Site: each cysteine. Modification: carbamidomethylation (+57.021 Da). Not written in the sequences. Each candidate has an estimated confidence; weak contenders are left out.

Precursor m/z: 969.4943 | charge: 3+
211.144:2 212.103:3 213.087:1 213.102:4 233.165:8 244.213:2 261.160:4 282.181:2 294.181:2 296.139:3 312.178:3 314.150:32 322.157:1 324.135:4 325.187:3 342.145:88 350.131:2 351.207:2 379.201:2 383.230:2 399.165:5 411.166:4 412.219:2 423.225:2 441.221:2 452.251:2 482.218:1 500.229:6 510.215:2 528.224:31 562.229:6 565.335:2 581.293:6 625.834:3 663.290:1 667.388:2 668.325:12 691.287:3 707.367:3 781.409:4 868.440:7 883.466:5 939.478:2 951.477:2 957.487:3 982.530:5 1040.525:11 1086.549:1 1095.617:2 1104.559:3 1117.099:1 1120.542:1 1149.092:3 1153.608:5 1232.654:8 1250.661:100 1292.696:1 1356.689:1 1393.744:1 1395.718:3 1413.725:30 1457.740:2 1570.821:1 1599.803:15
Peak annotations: 233.165 = a2 | 261.160 = b2 | 312.178 = y2 | 441.221 = y3 | 667.388 = y5 | 883.466 = y7 | 982.530 = y8 | 1095.617 = y9 | 1117.099 = y20-CH4SO++ | 1149.092 = y20++ | 1292.696 = y11-CH4SO | 1356.689 = y11 | 1393.744 = y12-CH4SO | 1457.740 = y12 | 1570.821 = y13
Proposed sequence: FLEGYPNISSVELTNM(+15.99)IVTDLIEHR
Reliability: 90%
Lower-ranked matches: nothing close
Molecular formula: C129H204N32O42S | Theoretical neutral mass: 2905.4532 Da | Error: +2.7 ppm | Bonds covered: 11 of 24 | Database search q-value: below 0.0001 | Protein: Uncharacterized protein (EHI_008370, C4M0L3) | Taxon: Entamoeba histolytica | Observed mass: 2905.461 Da | Residues the ladder does not order: F1-L2, E3-Y5, P6-E12, N15-M16, T19-D20, H24-R25

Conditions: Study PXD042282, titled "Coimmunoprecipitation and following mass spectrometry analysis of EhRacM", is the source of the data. The origin of the sample is Entamoeba histolytica HM-1:IMSS. Cleavage enzyme: trypsin. Acquisition was done on Orbitrap Fusion Lumos.